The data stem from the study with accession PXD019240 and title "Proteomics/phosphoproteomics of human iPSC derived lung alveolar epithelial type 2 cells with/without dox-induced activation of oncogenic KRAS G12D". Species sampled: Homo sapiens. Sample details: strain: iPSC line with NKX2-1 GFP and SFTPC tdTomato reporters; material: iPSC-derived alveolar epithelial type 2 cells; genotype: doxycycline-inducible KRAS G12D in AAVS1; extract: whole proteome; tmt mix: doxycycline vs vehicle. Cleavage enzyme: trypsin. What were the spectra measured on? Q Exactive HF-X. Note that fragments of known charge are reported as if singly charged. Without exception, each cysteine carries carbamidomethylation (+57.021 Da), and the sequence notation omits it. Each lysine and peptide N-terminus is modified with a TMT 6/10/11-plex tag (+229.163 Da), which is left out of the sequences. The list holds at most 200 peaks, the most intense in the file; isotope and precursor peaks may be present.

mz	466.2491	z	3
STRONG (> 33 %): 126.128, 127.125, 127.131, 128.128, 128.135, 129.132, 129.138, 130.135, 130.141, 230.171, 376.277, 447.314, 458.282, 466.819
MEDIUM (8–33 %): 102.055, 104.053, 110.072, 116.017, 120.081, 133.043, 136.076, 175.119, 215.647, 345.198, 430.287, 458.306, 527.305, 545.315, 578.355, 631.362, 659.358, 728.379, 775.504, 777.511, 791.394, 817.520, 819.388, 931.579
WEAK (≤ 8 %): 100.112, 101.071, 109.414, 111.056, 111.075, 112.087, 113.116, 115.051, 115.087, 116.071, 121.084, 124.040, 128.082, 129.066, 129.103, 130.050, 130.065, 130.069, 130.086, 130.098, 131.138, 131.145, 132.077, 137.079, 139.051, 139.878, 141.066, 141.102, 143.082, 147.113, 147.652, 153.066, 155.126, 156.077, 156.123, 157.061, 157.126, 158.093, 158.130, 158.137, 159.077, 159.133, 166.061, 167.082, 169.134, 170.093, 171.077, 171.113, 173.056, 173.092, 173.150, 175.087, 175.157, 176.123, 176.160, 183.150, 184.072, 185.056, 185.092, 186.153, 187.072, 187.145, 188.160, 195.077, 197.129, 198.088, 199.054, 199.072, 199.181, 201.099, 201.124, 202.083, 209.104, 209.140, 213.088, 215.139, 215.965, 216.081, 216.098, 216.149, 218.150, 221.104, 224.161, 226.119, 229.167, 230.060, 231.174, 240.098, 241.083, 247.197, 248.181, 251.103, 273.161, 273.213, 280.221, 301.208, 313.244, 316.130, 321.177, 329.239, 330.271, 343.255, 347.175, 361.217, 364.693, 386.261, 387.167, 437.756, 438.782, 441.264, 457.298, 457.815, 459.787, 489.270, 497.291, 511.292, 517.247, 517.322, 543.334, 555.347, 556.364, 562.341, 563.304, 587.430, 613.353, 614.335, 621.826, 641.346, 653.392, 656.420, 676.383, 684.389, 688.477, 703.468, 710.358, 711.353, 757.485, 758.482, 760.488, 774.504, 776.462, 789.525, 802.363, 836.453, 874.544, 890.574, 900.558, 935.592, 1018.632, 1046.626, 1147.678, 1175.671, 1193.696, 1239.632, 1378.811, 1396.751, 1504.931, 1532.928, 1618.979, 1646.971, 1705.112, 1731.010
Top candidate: DISNCMAK [0.99]
Mods: only the fixed ones
Formula: C52[13C]8H103N13[15N]2O18S2
Monoisotopic mass: 1395.7256 Da
Taxon: Homo sapiens
Matched peaks:
- 104.053: immonium M
- 126.128: reporter ion
- 127.125: reporter ion
- 127.131: reporter ion
- 128.128: reporter ion
- 128.135: reporter ion
- 129.132: reporter ion
- 129.138: reporter ion
- 130.135: reporter ion
- 130.141: reporter ion
- 131.138: reporter ion
- 131.145: reporter ion
- 133.043: immonium C(cam)
- 215.647: y2-NH3++
- 224.161: y2++
- 230.171: tag ion
- 231.174: tag ion 13C
- 345.198: b1
- 376.277: y1
- 430.287: a2
- 447.314: y2
- 458.282: b2
- 517.322: a3
- 527.305: b3-H2O
- 545.315: b3
- 578.355: y3
- 631.362: a4
- 641.346: b4-H2O
- 659.358: b4
- 791.394: a5
- 802.363: b5-NH3
- 819.388: b5